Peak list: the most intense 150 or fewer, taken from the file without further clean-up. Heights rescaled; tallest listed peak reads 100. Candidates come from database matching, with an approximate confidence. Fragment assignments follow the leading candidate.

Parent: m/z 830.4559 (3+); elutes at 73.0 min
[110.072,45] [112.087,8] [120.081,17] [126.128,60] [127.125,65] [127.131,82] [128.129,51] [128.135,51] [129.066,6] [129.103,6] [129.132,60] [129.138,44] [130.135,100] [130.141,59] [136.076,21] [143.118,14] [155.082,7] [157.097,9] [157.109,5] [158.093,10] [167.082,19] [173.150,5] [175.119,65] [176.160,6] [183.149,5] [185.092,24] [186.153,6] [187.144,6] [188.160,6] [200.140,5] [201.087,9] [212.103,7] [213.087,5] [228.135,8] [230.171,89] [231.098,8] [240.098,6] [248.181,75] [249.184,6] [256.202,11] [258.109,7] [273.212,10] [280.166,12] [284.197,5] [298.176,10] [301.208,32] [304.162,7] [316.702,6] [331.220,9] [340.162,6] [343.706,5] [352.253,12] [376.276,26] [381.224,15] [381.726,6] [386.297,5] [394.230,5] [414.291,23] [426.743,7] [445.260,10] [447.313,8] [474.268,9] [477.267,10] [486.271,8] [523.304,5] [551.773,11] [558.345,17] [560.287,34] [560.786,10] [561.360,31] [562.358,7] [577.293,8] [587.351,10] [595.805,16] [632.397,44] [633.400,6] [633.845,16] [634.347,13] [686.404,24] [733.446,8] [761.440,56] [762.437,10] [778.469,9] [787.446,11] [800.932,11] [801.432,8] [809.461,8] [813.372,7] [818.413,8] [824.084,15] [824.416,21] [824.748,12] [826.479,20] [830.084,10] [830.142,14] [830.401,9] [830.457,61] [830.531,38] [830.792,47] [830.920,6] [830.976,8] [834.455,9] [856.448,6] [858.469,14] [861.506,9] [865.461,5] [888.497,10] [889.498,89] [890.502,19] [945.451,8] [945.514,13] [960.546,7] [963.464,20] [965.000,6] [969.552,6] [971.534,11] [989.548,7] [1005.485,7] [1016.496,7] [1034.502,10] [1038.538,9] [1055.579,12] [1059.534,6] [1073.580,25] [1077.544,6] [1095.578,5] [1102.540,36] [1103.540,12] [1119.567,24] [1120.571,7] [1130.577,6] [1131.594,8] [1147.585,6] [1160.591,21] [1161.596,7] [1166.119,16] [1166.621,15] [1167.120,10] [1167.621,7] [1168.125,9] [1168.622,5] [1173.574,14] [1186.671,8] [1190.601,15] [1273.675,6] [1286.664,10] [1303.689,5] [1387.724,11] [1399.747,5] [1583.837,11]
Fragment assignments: 130.14: reporter, 230.17: whole tag, 127.13: reporter, 175.12: y1, 127.13: reporter, 830.46: prec^3+, 129.13: reporter, 126.13: reporter, 130.14: reporter, 128.13: reporter, 128.14: reporter, 830.79: prec^3+ M+1, 129.14: reporter, 301.21: b1, 686.40: b5, 1160.59: y11, 558.35: b4, 858.47: y8, 971.53: b8-H2O, 1387.72: y13, 787.45: b6, 1583.84: y15-H2O, 587.35: y5, 888.50: b7, 158.09: y1-NH3, 273.21: a1, 445.26: b3, 474.27: y4, 112.09: imm. R-NH3, 989.55: b8, 1161.60: y11 M+1, 304.16: y2, 1273.68: y12, 157.11: y1-H2O
Candidate sequences:
1. (tmt)-AGSLQTTTINLSQSAAEIGIER (prob. 99%)
Calculated monoisotopic mass: 2488.3336 Da; Precursor mass error: +4.9 ppm; Cleavages seen: 15 of 21; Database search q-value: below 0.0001; Neutral mass: 2488.346 Da; Order not shown by the fragments: G2-S3, S12-S14, A15-E17, G19-I20

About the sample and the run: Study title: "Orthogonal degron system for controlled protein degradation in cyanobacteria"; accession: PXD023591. Origin (species): Synechococcus elongatus PCC 7942 = FACHB-805. The protease here was trypsin.